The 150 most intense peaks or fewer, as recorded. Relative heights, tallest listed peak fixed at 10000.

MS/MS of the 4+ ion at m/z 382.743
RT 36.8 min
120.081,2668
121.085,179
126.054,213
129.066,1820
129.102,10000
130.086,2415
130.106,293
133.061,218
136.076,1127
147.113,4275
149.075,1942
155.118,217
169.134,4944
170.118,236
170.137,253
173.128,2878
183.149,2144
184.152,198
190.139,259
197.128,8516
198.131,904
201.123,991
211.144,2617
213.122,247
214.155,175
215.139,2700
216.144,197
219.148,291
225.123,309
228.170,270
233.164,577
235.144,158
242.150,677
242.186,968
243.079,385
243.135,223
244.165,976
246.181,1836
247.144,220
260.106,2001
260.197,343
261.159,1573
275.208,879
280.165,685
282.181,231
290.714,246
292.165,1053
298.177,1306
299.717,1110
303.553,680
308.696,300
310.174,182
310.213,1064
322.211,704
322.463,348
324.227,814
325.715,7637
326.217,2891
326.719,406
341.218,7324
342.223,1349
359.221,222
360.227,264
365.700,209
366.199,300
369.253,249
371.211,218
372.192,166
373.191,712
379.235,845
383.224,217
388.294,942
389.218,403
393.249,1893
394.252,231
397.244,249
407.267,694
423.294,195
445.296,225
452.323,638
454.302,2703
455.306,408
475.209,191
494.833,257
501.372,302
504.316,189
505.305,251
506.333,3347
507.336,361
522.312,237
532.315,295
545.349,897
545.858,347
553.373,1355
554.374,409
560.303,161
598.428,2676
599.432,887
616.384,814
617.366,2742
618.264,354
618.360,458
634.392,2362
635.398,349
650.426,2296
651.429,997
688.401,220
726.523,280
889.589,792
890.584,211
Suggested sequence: EIPVTVYKPIIKK
Assignment confidence: 99%
Elemental formula: C74H126N16O18; Calculated mass: 1526.9436 Da; Intensity explained: 25%; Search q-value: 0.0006; Protein: Isoform 2 of Periostin (POSTN, Q15063-2); Protein's organism: Homo sapiens; Order taken from the database: E1-I2, P3-V4
Peaks accounted for:
- y1-H2O, 129.102
- y1-NH3, 130.086
- y1-H2O M+1, 130.106
- imm. Y, 136.076
- y1, 147.113
- a2, 215.139
- a2 M+1, 216.144
- b2-H2O, 225.123
- b2, 243.135
- y2, 275.208
- y5++, 299.717
- y11++++, 322.211
- y11++++ M+1, 322.463
- y3, 388.294
- y7++, 445.296
- y8++, 494.833
- y4, 501.372
- y9++, 545.349
- y5, 598.428
- y5 M+1, 599.432
- y6, 726.523
- y7, 889.589
Likely also present: LPVLPPK [z=2] - b2 211.144, y2 244.165, b3 310.213, y3 341.218, b4 423.294, y4 454.302, y5 553.373, y6 650.426

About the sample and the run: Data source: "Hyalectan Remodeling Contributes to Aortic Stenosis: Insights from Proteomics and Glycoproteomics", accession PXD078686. The sample was sourced from Homo sapiens. Sample details: material: aortic valve leaflet; extract: 4 M guanidine hydrochloride extract (core matrisome), deglycosylated. Enzyme: trypsin. MS instrument: Q Exactive HF | fragmentation: HCD.